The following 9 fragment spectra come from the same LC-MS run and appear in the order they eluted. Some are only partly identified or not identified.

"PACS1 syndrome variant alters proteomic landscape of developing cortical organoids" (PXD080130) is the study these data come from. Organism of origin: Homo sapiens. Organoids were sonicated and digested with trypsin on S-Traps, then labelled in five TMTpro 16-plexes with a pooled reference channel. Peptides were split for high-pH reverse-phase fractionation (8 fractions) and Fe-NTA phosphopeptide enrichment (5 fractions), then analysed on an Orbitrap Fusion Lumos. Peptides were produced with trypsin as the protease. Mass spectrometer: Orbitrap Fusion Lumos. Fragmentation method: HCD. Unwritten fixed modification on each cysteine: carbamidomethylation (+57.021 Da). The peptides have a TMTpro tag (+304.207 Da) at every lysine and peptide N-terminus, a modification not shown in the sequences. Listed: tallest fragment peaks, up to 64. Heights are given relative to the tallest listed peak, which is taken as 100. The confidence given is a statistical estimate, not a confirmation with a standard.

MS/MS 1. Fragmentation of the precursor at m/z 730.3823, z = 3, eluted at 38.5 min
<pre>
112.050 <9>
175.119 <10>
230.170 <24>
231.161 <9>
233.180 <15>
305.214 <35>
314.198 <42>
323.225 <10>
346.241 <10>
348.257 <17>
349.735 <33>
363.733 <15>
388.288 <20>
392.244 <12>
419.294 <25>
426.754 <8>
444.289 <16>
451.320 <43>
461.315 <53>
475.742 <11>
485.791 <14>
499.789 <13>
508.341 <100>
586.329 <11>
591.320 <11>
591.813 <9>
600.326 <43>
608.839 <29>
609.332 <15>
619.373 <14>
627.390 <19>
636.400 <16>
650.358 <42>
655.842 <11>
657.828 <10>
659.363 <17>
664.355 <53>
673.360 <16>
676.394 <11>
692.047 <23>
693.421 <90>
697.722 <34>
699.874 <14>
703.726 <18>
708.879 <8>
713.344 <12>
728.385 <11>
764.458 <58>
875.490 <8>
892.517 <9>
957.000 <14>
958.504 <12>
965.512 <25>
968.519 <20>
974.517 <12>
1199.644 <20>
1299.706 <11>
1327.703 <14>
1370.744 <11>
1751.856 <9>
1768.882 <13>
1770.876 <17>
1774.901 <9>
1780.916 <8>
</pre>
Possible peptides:
1) RPS(+79.97)VGSQSNQAGQGK [99%]
Modifications: phosphorylation on S3 | Error: +0.2 ppm | Bond coverage: 7 of 14 | Observed mass: 2188.125 Da
Interpreted peaks:
y2	508.341
y4	693.421
y5	764.458
b1	461.315
b10-H3PO4++	664.355
y1	451.320
b9-H3PO4++	600.326
b3-H3PO4++	314.198
tag ion	305.214
prec-H3PO4+++	697.722
b9-H3PO4	1199.644
b3-H3PO4	627.390
y3	636.400
b4-H3PO4++	363.733
b11-H3PO4++	699.874
y3-NH3	619.373
b10-H3PO4	1327.703
b7-H3PO4++	499.789
b5-H3PO4++	392.244
b10++	713.344
b12-H3PO4++	728.385
b6-H2O++	475.742
y4-NH3	676.394
b1++	231.161
y6	892.517
y6-NH3	875.490

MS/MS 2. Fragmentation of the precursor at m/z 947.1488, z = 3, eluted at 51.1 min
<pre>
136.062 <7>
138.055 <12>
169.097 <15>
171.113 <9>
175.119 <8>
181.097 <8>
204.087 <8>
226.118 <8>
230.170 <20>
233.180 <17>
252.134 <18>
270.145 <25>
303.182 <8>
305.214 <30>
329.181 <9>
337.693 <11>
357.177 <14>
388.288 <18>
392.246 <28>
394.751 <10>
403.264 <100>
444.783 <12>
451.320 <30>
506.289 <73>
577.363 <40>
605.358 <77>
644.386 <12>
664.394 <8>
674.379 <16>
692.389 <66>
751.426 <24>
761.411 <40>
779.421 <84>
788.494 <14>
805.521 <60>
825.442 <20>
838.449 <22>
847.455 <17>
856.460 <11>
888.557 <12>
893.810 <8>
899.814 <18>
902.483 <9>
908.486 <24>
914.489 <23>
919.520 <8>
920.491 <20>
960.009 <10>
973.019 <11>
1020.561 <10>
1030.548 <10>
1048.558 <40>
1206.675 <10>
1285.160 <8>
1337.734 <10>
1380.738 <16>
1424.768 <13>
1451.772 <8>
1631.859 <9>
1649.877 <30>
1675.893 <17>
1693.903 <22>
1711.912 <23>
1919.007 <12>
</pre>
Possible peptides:
1) SNVSSPATPTASSSSSTT(+79.97)PTRK [98%]
Modifications: phosphorylation on T18 | Error: -0.4 ppm | Bond coverage: 8 of 21 | Observed mass: 2838.425 Da
Interpreted peaks:
y4++	403.264
b5	779.421
b3	605.358
b2	506.289
b4	692.389
y4	805.521
a3	577.363
b8	1048.558
b5-H2O	761.411
y1	451.320
tag ion	305.214
b1	392.246
internal-PAT	270.145
a5	751.426
prec-H3PO4+++	914.489
y14-H3PO4	1693.903
internal-PAT-H2O	252.134
y14-H3PO4++	847.455
b4-H2O	674.379
internal-PA	169.097
y4-NH3	788.494
internal-SPAT	357.177
y11-H3PO4	1424.768
y5-H3PO4	888.557
y5-H3PO4++	444.783
b8-H2O	1030.548
y4-NH3++	394.751
y10-H3PO4	1337.734
a8	1020.561
a4	664.394

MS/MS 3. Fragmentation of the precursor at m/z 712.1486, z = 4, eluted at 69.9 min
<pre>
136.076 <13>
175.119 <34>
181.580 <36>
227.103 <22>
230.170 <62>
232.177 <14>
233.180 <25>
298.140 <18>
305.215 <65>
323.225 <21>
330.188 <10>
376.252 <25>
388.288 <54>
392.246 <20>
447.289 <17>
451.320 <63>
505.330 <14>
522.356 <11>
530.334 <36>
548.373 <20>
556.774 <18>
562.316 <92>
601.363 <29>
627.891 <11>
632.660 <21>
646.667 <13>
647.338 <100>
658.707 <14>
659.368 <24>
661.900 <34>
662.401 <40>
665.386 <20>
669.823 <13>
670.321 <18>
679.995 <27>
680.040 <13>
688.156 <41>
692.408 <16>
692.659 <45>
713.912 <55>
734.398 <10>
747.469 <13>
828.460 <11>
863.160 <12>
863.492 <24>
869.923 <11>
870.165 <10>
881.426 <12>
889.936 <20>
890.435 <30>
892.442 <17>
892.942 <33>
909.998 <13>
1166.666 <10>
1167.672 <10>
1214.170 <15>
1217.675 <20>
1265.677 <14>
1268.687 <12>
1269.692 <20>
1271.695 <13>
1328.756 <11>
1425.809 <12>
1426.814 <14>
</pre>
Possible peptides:
1) SISASKAS(+79.97)PPGDLQNPKR [45%]
2) SIS(+79.97)ASKASPPGDLQNPKR [30%]
3) SISAS(+79.97)KASPPGDLQNPKR [15%]
The fragments leave the site open.
Observed mass: 2844.565 Da
Interpreted peaks, taking the likeliest candidate:
tag ion	305.215
b8-H3PO4++ 13C	662.401
y6++	530.334
y1	175.119
b8-H3PO4++	661.900
b1	392.246
b2	505.330
y10 13C	1426.814
y10	1425.809
y9	1328.756

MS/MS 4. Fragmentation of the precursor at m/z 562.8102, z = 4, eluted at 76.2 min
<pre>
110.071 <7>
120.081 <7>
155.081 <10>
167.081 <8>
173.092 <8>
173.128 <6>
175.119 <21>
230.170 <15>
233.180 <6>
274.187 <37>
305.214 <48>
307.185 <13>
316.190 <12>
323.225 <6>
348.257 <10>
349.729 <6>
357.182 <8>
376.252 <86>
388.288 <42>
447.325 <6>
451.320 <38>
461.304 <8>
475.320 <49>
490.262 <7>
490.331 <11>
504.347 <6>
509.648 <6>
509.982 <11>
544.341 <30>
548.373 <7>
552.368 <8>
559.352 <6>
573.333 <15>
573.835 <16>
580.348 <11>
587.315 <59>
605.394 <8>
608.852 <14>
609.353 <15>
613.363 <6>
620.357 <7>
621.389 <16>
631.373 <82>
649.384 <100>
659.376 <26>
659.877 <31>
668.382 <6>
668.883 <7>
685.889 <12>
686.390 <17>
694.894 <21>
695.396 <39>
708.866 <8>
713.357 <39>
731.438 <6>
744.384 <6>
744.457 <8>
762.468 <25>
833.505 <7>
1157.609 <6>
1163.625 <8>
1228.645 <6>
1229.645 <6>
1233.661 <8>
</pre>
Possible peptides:
1) AVSSLATAKGS(+79.97)PSEVR [99%]
Modifications: phosphorylation on S11 | Error: -0.2 ppm | Bond coverage: 9 of 15 | Observed mass: 2247.212 Da
Interpreted peaks:
b4	649.384
b1	376.252
b4-H2O	631.373
y5	587.315
b2	475.320
tag ion	305.214
y7-H3PO4	713.357
y2	274.187
y10-H3PO4++ 13C	659.877
b3-H2O	544.341
y10-H3PO4++	659.376
b5	762.468
y11-H3PO4++	694.894
y1	175.119
y8-H3PO4++ 13C	573.835
a4	621.389
y9-H3PO4++ 13C	609.353
y8-H3PO4++	573.333
y9-H3PO4++	608.852
internal-KG	490.331
internal-AT-H2O	155.081
a1	348.257
internal-AT	173.092
y7-H3PO4++	357.182
b5-H2O	744.457
internal-TAK	605.394
y4	490.262
b6	833.505
internal-AK	504.347
a2	447.325

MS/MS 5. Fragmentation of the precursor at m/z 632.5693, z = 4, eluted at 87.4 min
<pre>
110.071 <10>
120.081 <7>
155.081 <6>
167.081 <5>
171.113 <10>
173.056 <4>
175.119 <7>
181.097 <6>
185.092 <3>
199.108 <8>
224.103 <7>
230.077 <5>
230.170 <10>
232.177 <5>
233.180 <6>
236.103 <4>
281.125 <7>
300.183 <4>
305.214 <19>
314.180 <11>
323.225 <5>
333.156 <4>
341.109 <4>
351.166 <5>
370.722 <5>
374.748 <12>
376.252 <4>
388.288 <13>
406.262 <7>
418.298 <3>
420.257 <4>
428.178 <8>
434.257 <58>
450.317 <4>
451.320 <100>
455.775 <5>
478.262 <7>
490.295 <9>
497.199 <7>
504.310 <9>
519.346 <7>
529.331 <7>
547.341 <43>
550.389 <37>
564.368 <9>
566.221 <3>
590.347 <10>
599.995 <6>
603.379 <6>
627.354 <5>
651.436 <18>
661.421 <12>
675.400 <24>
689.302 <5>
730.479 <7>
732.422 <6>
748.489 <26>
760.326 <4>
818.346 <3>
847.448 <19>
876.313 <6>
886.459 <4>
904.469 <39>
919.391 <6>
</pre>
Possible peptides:
1) ELQGDGPPSS(+79.97)PTNDPTVK [70%]
2) ELQGDGPPS(+79.97)SPTNDPTVK [15%]
3) ELQGDGPPSSPT(+79.97)NDPTVK [10%]
The fragments leave the site open.
Observed mass: 2526.248 Da
Interpreted peaks, taking the likeliest candidate:
y1	451.320
b1	434.257
b2	547.341
b6	904.469
y2	550.389
y4	748.489
b3	675.400
tag ion	305.214
b5	847.448
y3	651.436
y4++	374.748
internal-PT-CO	171.113
internal-PT	199.108
internal-PTND	428.178
y4-H2O	730.479
b2-H2O	529.331
a2	519.346
a1	406.262
b4	732.422
internal-GP	155.081
internal-PT-H2O	181.097
internal-PS-H2O	167.081
internal-ND	230.077
b6-H2O	886.459
internal-GD	173.056
internal-PS	185.092

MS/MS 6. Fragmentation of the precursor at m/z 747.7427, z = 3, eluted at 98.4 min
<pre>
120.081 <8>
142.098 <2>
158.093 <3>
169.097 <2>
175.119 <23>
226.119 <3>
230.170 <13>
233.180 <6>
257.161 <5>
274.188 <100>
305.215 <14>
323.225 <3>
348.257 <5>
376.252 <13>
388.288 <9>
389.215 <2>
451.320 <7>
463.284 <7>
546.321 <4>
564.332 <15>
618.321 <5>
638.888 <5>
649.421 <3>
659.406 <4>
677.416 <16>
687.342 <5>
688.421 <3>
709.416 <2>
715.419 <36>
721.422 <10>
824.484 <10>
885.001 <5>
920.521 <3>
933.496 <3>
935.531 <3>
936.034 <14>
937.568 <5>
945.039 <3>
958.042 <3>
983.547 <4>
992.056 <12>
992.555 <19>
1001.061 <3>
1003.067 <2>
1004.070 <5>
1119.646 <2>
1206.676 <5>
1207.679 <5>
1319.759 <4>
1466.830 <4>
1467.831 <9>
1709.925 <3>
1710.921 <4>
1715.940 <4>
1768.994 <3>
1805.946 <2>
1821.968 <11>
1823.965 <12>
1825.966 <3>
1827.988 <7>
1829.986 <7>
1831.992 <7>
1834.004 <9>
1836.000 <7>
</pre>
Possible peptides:
1) ASTIFLSKS(+79.97)QTDVR [95%]
Modifications: phosphorylation on S9 | Error: -0.0 ppm | Bond coverage: 10 of 13 | Observed mass: 2240.206 Da
Interpreted peaks:
y2	274.188
y1	175.119
b4	677.416
b3	564.332
tag ion	305.215
b1	376.252
b5	824.484
F immonium	120.081
b2	463.284
y8-H3PO4 13C	1207.679
y8-H3PO4	1206.676
b6	937.568
a1	348.257
y2-NH3	257.161
y6-H3PO4	687.342
y5	618.321
b4-H2O	659.406
b3-H2O	546.321
y10-H3PO4	1466.830
y9-H3PO4	1319.759
y1-NH3	158.093
b12-H3PO4++	935.531
y13++	933.496
a4	649.421
y7-H3PO4	1119.646
y3	389.215

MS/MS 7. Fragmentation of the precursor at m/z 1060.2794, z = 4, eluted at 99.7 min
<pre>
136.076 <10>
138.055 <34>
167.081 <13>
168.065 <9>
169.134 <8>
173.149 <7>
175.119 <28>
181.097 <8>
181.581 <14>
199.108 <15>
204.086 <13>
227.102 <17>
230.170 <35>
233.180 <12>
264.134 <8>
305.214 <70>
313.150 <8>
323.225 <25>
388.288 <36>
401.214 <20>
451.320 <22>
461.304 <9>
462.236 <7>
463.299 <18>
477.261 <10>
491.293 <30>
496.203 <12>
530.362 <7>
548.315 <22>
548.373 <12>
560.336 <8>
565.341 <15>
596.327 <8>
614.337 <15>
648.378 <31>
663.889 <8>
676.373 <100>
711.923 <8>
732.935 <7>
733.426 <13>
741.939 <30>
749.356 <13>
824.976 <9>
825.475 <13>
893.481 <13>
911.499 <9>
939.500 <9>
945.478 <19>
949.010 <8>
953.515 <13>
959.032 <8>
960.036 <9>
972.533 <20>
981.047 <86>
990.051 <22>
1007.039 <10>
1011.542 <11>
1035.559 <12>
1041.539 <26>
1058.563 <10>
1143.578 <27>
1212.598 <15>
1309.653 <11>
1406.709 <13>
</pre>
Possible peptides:
1) WGQPPS(+79.97)PTPVPRPPDADPNTPS(+79.97)PKPLEGRPER [65%]
2) WGQPPSPT(+79.97)PVPRPPDADPNTPS(+79.97)PKPLEGRPER [20%]
The fragments leave the site open.
Observed mass: 4237.088 Da
Interpreted peaks, taking the likeliest candidate:
b3	676.373
y15-H3PO4++	981.047
tag ion	305.214
a3	648.378
b1	491.293
y10++	741.939
y1	175.119
b17-H3PO4++	1041.539
b2	548.315
y3	401.214
a1	463.299
internal-PE	227.102
internal-PT	199.108
y5	614.337
y10-NH3++	733.426
y12-H3PO4++ 13C	825.475
y8	953.515
internal-PPDAD	496.203
y8++	477.261
y12-H3PO4++	824.976
b6-H3PO4	939.500
internal-PNT	313.150
y5-H2O	596.327
internal-PT-H2O	181.097
internal-PK	530.362
y10-H2O++	732.935

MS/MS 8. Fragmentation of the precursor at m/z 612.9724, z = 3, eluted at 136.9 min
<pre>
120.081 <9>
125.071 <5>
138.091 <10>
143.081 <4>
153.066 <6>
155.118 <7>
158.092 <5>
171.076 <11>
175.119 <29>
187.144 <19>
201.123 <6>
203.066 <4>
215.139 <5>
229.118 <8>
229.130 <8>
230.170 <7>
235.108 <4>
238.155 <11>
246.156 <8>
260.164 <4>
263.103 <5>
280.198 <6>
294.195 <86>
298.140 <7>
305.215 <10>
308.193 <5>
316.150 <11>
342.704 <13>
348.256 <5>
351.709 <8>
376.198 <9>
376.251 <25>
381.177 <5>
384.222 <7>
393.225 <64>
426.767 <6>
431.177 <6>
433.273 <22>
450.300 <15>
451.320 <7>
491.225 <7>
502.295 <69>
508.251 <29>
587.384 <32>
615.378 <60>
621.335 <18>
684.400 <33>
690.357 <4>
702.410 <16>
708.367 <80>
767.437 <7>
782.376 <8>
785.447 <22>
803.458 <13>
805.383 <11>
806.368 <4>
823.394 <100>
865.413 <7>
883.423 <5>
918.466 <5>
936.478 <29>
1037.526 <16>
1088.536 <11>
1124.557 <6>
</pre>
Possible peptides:
1) AGS(+79.97)ISTLDSLDFAR [99%]
Modifications: phosphorylation on S3 | Error: -2.0 ppm | Bond coverage: 12 of 13 | Observed mass: 1835.895 Da
Interpreted peaks:
y7	823.394
y6	708.367
b3-H3PO4	502.295
y3	393.225
b4-H3PO4	615.378
y8	936.478
y1	175.119
y4	508.251
b1	376.251
b2	433.273
internal-TL-CO	187.144
y5	621.335
b5-H3PO4	702.410
y9	1037.526
b6-H3PO4	803.458
internal-LDS	316.150
y7-H2O	805.383
tag ion	305.215
F immonium	120.081
y3-NH3	376.198
y2	246.156
b5-H2O	782.376
y2-NH3	229.130
internal-LD	229.118
y4-NH3	491.225
internal-LDS-H2O	298.140
internal-IS	201.123
internal-DSLD	431.177
y10	1124.557
y1-NH3	158.092
y8-H2O	918.466
internal-DF	263.103
internal-TL	215.139
a1	348.256
b6-H2O	883.423
internal-DF-CO	235.108
internal-DS	203.066
y7-NH3	806.368
y6-H2O	690.357

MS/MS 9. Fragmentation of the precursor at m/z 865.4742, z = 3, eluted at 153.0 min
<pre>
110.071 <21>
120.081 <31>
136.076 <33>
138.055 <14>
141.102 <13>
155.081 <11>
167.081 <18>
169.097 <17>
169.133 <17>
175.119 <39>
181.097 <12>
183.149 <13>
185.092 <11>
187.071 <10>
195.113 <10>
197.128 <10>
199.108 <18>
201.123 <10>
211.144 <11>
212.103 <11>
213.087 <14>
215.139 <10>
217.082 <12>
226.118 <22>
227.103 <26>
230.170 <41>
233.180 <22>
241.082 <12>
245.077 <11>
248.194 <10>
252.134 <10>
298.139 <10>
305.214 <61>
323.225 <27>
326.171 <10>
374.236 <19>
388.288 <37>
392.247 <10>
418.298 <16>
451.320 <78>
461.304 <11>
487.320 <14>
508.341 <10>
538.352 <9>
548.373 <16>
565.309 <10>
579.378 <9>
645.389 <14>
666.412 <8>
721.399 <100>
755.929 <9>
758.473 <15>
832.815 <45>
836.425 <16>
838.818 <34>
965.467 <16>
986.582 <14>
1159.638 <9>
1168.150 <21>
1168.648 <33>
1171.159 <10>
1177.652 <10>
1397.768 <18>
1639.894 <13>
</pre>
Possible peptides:
1) SLAS(+79.97)LVEIKEDGVGFSVR [85%]
2) S(+79.97)LASLVEIKEDGVGFSVR [15%]
The fragments leave the site open.
Modifications: phosphorylation on S4 | Error: -0.2 ppm | Bond coverage: 9 of 17 | Observed mass: 2593.401 Da
Interpreted peaks, taking the likeliest candidate:
y7	721.399
tag ion	305.214
prec-H3PO4+++	832.815
y1	175.119
F immonium	120.081
y10	1397.768
a3	548.373
y9	965.467
y8	836.425
b5-H3PO4	758.473
b2-H2O	487.320
b4-H3PO4	645.389
b7-H3PO4	986.582
y12	1639.894
b1	392.247
y5	565.309
y11++	755.929